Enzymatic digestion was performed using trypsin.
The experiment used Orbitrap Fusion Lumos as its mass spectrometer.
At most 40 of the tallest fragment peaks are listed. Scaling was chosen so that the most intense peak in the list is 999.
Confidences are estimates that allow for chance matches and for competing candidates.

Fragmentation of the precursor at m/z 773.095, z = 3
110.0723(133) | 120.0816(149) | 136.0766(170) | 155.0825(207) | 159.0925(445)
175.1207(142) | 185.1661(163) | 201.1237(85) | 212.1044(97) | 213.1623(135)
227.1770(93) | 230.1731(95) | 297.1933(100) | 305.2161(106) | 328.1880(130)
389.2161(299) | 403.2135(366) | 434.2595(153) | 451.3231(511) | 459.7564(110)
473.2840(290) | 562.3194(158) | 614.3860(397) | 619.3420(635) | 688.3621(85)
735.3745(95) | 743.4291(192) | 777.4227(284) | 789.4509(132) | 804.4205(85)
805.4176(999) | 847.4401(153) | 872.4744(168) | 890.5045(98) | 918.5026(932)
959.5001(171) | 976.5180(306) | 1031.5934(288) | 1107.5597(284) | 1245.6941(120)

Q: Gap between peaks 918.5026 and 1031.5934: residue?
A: The residue matching the gap of 113.0908 is leucine or isoleucine (L/I), residue mass 113.0841.

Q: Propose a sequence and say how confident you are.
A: (tmtpro)-EQGWLLVDLSEEYK(tmtpro)
Confidence in the match: almost certain

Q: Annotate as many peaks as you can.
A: 136.0766 is imm Y; 159.0925 is imm W; 185.1661 is internal LV-CO; 201.1237 is internal LS; 213.1623 is internal LV; 227.1770 is internal LL; 305.2161 is whole tag; 328.1880 is internal LVD; 434.2595 is b1+; 451.3231 is y1+; 562.3194 is b2+; 614.3860 is y2+; 619.3420 is b3+; 743.4291 is y3+; 777.4227 is a4+; 805.4176 is b4+; 872.4744 is y4+; 918.5026 is b5+; 959.5001 is y5+; 1031.5934 is b6+; 1245.6941 is b8+

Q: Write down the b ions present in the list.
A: b1, b2, b3, b4, b5, b6 and b8.

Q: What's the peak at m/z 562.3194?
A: You are looking at b2+ at m/z 562.3194, which corresponds to the first 2 residues (EQ), charge 1+.

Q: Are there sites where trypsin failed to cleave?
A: The peptide contains none.

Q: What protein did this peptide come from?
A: Phosphatidylinositol-3-phosphate phosphatase MTMR7 (Mtmr7, Q9Z2C9), residues 124 to 137.